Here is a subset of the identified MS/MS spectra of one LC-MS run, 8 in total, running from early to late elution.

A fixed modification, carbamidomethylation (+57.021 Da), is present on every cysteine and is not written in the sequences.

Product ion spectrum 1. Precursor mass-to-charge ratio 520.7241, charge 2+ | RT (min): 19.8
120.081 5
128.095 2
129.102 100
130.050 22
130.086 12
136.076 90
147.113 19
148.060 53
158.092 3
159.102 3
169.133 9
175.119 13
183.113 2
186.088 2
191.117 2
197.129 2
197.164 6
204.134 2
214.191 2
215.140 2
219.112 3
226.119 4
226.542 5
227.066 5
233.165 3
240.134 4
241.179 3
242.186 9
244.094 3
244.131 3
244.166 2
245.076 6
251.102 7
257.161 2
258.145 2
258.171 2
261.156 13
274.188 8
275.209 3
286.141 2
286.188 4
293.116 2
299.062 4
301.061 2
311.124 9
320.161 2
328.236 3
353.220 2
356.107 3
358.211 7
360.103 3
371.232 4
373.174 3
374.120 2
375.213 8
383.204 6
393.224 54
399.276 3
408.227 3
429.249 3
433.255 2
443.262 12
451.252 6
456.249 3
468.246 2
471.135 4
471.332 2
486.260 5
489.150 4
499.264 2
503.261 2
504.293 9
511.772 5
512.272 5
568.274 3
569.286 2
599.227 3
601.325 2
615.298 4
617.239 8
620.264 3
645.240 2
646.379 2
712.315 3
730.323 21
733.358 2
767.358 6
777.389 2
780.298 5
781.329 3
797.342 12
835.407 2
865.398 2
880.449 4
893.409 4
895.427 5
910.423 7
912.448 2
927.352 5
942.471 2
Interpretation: IKEDEDYE [very high, 99%]
Species: Fervidobacterium pennivorans
Fragment assignments:
136.076 imm. Y
148.060 y1
130.050 y1-H2O
730.323 b6
311.124 y2
242.186 b2
486.260 b4
927.352 y7
615.298 b5
371.232 b3
360.103 internal-DED
373.174 internal-KED
712.315 b6-H2O
356.107 internal-EDE-H2O
214.191 a2
293.116 y2-H2O
353.220 b3-H2O
468.246 b4-H2O
374.120 internal-EDE

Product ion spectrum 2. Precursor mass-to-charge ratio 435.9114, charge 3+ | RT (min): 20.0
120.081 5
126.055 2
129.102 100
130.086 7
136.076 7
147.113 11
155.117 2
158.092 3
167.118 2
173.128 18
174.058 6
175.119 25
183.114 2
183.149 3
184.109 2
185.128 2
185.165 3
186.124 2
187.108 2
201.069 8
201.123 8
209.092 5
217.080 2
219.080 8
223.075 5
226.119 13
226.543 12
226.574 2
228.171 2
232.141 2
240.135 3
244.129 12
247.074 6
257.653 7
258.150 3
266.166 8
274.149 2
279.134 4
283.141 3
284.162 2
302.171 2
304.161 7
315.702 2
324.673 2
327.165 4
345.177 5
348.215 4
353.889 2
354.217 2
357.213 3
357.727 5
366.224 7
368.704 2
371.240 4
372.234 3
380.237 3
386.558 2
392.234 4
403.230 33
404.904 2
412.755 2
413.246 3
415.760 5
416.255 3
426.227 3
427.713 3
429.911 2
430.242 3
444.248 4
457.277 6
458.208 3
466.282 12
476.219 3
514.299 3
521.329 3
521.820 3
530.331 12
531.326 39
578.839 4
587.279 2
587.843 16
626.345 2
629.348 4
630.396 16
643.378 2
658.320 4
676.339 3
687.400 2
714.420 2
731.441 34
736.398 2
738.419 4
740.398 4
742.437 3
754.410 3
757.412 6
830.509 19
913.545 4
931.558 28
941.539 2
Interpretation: MDKTVTVKVER [very high, 99%]
Species: Fervidobacterium pennivorans
Fragment assignments:
531.326 y4
731.441 y6
403.230 y3
931.558 y8
175.119 y1
830.509 y7
173.128 internal-TV-CO
630.396 y5
587.843 y10^2+
244.129 internal-DK
530.331 y9^2+
466.282 y8^2+
219.080 a2
266.166 y4^2+
201.123 internal-TV
366.224 y6^2+
257.653 y4-NH3^2+
304.161 y2
457.277 y8-H2O^2+
247.074 b2
345.177 internal-DKT
415.760 y7^2+
658.320 b6-H2O
578.839 y10-H2O^2+
392.234 y10^3+
444.248 internal-DKTV
327.165 internal-DKT-H2O
913.545 y8-H2O
476.219 b4
458.208 b4-H2O
158.092 y1-NH3
521.329 y9-H2O^2+
357.213 internal-KVE
676.339 b6
514.299 y4-NH3
521.820 y9-NH3^2+
183.114 internal-TV-H2O
315.702 y5^2+
714.420 y6-NH3
302.171 internal-TVT
228.171 internal-VK
353.889 y9^3+
284.162 internal-TVT-H2O
429.911 precursor-H2O^3+

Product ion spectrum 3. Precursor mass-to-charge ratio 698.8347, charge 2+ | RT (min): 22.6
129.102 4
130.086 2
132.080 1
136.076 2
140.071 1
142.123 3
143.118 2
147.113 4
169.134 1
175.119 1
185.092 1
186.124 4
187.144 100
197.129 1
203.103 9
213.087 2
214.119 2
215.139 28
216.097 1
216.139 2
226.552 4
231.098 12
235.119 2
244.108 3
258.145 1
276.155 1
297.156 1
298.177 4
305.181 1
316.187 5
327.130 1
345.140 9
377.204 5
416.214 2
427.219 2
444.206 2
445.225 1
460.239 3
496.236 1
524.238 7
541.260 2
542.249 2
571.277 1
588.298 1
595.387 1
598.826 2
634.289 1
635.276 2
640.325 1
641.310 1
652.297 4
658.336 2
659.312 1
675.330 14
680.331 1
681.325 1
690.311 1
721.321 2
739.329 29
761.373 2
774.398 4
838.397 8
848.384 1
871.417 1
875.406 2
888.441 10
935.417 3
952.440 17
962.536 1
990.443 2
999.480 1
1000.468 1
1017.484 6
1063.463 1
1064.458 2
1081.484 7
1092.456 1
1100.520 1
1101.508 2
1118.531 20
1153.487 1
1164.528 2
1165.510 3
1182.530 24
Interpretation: TITENVSQM[+15.9949]TEK [very high, 99%]
Species: Fervidobacterium pennivorans
Fragment assignments:
187.144 a2
739.329 y6
215.139 b2
1182.530 y10
1118.531 y10-CH4SO
952.440 y8
675.330 y6-CH4SO
231.098 internal-TE
888.441 y8-CH4SO
203.103 internal-TE-CO
345.140 internal-TEN
838.397 y7
1081.484 y9
524.238 y4
1017.484 y9-CH4SO
316.187 b3
377.204 y3
774.398 y7-CH4SO
129.102 y1-H2O
147.113 y1
298.177 b3-H2O
652.297 y5
186.124 internal-NV-CO
460.239 y4-CH4SO
1165.510 y10-NH3
935.417 y8-NH3
444.206 internal-TENV
427.219 b4-H2O
658.336 b6
213.087 internal-TE-H2O
214.119 internal-NV
541.260 b5-H2O
1064.458 y9-NH3
1164.528 y10-H2O
130.086 y1-NH3
721.321 y6-H2O
635.276 y5-NH3
542.249 b5-NH3
1063.463 y9-H2O
276.155 y2
641.310 b6-NH3
445.225 b4
327.130 internal-TEN-H2O
640.325 b6-H2O
258.145 y2-H2O
197.129 b2-H2O
588.298 y5-CH4SO
634.289 y5-H2O
216.097 internal-SQ

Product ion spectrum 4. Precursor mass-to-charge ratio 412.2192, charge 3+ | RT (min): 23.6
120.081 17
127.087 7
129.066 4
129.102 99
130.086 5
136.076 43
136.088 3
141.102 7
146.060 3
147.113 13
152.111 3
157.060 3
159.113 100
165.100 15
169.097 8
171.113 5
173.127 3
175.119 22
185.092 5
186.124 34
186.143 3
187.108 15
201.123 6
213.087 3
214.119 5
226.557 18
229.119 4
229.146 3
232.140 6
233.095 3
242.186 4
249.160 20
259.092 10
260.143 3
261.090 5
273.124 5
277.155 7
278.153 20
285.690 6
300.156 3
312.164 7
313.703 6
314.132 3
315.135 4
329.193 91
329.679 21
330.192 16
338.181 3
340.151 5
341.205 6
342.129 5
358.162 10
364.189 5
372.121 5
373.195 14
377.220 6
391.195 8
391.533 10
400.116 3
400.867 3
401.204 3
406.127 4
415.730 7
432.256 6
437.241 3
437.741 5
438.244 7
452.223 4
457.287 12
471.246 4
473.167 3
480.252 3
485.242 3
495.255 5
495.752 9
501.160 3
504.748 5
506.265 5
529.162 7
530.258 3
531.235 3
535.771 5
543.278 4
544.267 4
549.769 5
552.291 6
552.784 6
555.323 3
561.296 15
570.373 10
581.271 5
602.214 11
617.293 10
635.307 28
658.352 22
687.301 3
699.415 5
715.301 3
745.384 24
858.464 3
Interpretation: NVYLSPEERK [very high, 99%]
Species: Fervidobacterium pennivorans
Fragment assignments:
129.102 y1-H2O
136.076 imm. Y
186.124 a2
745.384 y6
658.352 y5
329.679 y5^2+
561.296 y4
373.195 y6^2+
147.113 y1
432.256 y3
552.291 y9-NH3^2+
535.771 b9-H2O^2+
214.119 b2
364.189 y6-H2O^2+
130.086 y1-NH3
544.267 y4-NH3
858.464 y7
314.132 internal-SPE
152.111 y2^2+
Probable co-eluting peptide: M[+15.9949]EEMELKPGR (3+, m/z 412.53): y1 175.119, y2 232.140, y3 329.193, b3 406.127, y4 457.287, y5 570.373, y6 699.415

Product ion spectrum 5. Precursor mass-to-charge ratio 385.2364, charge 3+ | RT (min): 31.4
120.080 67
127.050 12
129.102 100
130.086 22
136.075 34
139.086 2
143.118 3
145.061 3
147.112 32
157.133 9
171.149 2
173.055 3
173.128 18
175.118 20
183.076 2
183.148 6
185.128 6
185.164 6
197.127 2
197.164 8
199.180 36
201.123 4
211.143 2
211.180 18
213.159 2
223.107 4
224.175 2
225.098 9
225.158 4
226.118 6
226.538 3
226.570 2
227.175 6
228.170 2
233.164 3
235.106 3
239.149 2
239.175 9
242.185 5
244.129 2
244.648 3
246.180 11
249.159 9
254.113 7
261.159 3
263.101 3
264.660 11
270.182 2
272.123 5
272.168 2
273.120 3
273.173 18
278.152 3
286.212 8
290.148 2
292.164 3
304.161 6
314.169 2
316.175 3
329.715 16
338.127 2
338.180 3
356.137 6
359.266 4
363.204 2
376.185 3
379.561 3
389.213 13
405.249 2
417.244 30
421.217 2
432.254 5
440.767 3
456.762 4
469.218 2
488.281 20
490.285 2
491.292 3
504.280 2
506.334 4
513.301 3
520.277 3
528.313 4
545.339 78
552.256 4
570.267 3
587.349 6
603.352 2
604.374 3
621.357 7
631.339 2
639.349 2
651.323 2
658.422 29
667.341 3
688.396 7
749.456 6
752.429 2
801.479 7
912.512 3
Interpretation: KLYKDFIVK [very high, 99%]
Species: Fervidobacterium pennivorans
Fragment assignments:
129.102 y1-H2O
120.080 imm. F
136.075 imm. Y
147.112 y1
130.086 y1-NH3
389.213 b6-H2O^2+
246.180 y2
621.357 y5
749.456 y6
242.185 b2
225.158 b2-NH3
359.266 y3
456.762 y7^2+
506.334 y4
912.512 y7
376.185 internal-DFI
316.175 b5-NH3^2+
379.561 precursor-NH3^3+
520.277 internal-LYKD
513.301 y8^2+
504.280 internal-KDFI
603.352 y5-H2O
228.170 y2-H2O
631.339 b5-NH3
405.249 b3
224.175 b2-H2O

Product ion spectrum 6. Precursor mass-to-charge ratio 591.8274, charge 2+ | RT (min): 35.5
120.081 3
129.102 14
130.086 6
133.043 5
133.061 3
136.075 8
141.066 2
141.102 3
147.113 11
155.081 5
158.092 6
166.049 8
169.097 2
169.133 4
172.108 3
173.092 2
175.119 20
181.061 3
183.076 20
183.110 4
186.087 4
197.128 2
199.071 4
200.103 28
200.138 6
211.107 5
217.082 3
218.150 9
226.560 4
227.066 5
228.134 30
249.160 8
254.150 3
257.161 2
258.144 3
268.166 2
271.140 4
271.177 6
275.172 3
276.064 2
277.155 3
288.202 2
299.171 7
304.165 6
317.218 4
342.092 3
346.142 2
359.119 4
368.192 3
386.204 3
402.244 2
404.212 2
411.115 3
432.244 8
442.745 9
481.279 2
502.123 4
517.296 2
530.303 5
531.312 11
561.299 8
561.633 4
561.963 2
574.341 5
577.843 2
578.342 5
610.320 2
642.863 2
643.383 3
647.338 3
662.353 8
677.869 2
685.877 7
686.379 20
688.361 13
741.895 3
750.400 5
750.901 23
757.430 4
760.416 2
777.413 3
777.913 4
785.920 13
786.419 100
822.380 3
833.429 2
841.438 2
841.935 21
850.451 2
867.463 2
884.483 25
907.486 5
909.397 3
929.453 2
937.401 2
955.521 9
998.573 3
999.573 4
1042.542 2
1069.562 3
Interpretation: INAPVGNIEQK [very high, 99%]
Species: Fervidobacterium pennivorans
Fragment assignments:
228.134 b2
884.483 y8
129.102 y1-H2O
688.361 y6
147.113 y1
442.745 y8^2+
955.521 y9
299.171 b3
271.177 a3
200.138 a2
130.086 y1-NH3
211.107 b2-NH3
254.150 internal-PVG
368.192 internal-PVGN
275.172 y2
386.204 y3-H2O
258.144 y2-NH3
1069.562 y10
610.320 internal-PVGNIE
404.212 y3
481.279 internal-PVGNI
268.166 internal-APV
867.463 y8-NH3
257.161 y2-H2O
517.296 y4
Probable co-eluting peptide: AQAESERLQNIQNIR (3+, m/z 590.65): y1 175.119, b2 200.103, b3 271.140, y2 288.202, y3 402.244, y4 530.303, y6 757.430, y8 998.573

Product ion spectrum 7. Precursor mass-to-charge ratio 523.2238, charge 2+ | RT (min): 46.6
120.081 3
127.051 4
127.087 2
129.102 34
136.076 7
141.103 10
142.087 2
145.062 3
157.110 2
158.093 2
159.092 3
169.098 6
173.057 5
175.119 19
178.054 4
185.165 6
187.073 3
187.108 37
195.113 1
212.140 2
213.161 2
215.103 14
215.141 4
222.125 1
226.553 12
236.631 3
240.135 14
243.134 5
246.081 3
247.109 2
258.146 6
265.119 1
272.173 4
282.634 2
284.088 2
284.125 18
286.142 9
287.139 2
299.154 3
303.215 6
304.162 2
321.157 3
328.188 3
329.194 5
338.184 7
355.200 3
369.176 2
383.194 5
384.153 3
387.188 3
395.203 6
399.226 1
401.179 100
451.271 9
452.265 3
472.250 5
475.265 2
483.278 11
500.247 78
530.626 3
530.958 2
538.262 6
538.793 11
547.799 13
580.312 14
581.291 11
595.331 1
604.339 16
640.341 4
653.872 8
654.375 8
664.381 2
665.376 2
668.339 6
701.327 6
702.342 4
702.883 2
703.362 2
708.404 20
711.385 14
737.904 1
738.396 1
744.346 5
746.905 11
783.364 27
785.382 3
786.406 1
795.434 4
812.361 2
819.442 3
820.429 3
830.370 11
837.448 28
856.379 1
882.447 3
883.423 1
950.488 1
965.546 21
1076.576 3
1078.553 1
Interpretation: GDEYWGYR [high, 90%]
Fragment assignments:
175.119 y1
581.291 y4
136.076 imm. Y
338.184 y2
395.203 y3
173.057 b2
744.346 y5
159.092 imm. W
321.157 y2-NH3
145.062 a2
284.088 b3-H2O
158.093 y1-NH3
157.110 y1-H2O
282.634 y4-NH3^2+
856.379 y6-NH3

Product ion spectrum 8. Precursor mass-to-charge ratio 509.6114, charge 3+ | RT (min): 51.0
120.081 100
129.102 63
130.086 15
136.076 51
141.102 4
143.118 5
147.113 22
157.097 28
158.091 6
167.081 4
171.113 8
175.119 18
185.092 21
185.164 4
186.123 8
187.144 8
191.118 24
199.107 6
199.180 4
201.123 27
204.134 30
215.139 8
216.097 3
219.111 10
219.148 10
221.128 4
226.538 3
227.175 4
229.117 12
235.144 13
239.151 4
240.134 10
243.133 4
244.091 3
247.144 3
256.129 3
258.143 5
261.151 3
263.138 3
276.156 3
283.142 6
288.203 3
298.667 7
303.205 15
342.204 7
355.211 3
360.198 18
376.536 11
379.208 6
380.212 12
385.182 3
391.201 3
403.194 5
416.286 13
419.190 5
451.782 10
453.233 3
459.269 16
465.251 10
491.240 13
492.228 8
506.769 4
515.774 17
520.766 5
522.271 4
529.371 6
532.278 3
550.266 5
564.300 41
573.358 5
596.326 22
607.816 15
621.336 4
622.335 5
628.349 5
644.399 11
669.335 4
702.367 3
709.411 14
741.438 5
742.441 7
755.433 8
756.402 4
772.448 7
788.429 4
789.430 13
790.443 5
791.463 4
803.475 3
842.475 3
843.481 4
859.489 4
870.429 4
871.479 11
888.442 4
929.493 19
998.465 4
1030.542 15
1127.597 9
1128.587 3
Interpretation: QKYFTSQDILVGK [very high, 99%]
Species: Fervidobacterium pennivorans
Fragment assignments:
120.081 b2-H2O^2+
129.102 y1-H2O
136.076 imm. Y
204.134 y2
147.113 y1
303.205 y3
130.086 y1-NH3
416.286 y4
644.399 y6
240.134 b2-NH3
755.433 y7-NH3
186.123 y2-H2O
342.204 internal-DIL
529.371 y5
550.266 b4-NH3
403.194 b3-NH3
859.489 y8
998.465 b8
239.151 b2-H2O

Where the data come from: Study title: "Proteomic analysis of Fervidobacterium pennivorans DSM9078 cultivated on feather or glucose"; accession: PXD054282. Sampled organism(s): Fervidobacterium pennivorans DSM 9078. Experimental condition: strain: DSM 9078; genome: CP003260. The proteins underwent trypsin digestion. Tandem mass spectra were obtained on Orbitrap Exploris 480.